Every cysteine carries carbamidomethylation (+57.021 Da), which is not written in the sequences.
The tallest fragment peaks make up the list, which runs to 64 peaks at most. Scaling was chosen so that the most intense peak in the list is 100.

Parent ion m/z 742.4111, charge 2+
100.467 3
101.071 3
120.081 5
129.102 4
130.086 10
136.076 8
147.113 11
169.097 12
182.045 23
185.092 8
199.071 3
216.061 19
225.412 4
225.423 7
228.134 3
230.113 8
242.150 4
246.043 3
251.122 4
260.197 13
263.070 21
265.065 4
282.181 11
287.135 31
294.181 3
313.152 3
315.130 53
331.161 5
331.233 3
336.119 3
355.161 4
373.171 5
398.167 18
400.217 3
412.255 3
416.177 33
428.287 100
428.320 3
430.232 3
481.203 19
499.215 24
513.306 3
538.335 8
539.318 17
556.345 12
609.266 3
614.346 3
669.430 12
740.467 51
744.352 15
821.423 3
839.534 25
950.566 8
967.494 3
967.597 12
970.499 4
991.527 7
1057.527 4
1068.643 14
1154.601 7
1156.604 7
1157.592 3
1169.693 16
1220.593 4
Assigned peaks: 147.113: y1 +K; 260.197: y2 +L; 331.233: y3 +A; 428.287: y4 +P; 556.345: y5 +Q; 669.430: y6 +L; 740.467: y7 +A; 839.534: y8 +V; 967.597: y9 +Q; 1068.643: y10 +T; 1169.693: y11 +T; 216.061: b2 +[+43.0058]-GD; 315.130: b3 +V; 416.177: b4 +T; 744.352: b7 +TQV; 129.102: y1-H2O; 130.086: y1-NH3; 539.318: y5-NH3; 950.566: y9-NH3; 398.167: b4-H2O; 499.215: b5-H2O; 287.135: a3; 169.097: int PA; 228.134: int QV; 230.113: int TQ; 242.150: int LQ; 282.181: int PAL; 313.152: int TTQ-H2O; 331.161: int TTQ; 400.217: int TQVA; 412.255: int QVAL; 430.232: int VTTQ; 101.071: imm. Q
Likeliest peptide: [+43.0058]-GDVTTQVALQPALK
Reliability: probable
Modifications: carbamylation on the N-terminus
Explained intensity: 75%
Cleavages seen: 12 of 13
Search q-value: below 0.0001
Taxon: Mus musculus

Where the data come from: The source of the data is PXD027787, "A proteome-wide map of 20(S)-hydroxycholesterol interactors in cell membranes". Material from Mus musculus was analysed. Recorded for this sample: strain: NIH3T3; material: cell lysate; extract: biotinylated 20(S)-hydroxycholesterol probe pulldown. The proteins were cleaved with trypsin. The data were collected using HCD fragmentation.